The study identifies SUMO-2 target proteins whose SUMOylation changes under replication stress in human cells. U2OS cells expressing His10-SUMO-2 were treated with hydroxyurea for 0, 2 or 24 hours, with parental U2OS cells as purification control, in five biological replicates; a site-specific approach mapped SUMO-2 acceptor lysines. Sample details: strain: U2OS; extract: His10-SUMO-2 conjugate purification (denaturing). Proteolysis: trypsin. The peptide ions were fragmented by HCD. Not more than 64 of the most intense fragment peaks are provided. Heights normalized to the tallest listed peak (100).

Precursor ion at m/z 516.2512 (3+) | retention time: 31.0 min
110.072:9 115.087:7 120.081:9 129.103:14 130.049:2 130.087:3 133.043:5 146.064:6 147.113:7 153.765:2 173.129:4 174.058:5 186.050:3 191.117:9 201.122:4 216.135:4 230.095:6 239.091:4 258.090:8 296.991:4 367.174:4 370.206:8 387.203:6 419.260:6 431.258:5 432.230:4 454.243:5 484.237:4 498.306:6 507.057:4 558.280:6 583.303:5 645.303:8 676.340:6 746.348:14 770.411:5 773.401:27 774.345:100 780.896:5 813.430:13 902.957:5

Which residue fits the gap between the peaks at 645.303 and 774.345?
Gap: 129.042 | Match: glutamate (E) | Residue mass: 129.043

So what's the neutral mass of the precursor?
1545.732 Da, calculated as (m/z − 1.00728) × 3.

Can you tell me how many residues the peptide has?
13 amino acid residues.

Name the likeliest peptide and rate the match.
{"[+42.0106]-MERVSEPC[+57.0215]PGSKK": "secure"}

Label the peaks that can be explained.
774.35 -> b6, 773.40 -> y7, 129.10 -> y1-H2O, 746.35 -> a6, 258.09 -> int(PC[+57.0215]), 645.30 -> b5, 370.21 -> int(PGSK), 147.11 -> y1, 146.06 -> a1, 676.34 -> y6, 230.10 -> int(PC[+57.0215]-CO), 387.20 -> y7²⁺, 498.31 -> y5-H2O, 419.26 -> y4, 174.06 -> b1, 133.04 -> Imm-C(cam), 216.14 -> int(SK), 130.09 -> y1-NH3

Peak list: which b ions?
b1, b5 and b6.

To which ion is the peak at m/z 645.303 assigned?
The peak at m/z 645.303 is assigned to b5, which represents the first 5 residues (MERVS), charge 1+.

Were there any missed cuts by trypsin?
2, located after R3 and K12.

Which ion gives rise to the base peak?
m/z 774.345 corresponds to b6, i.e. the first 6 residues (MERVSE), charge 1+.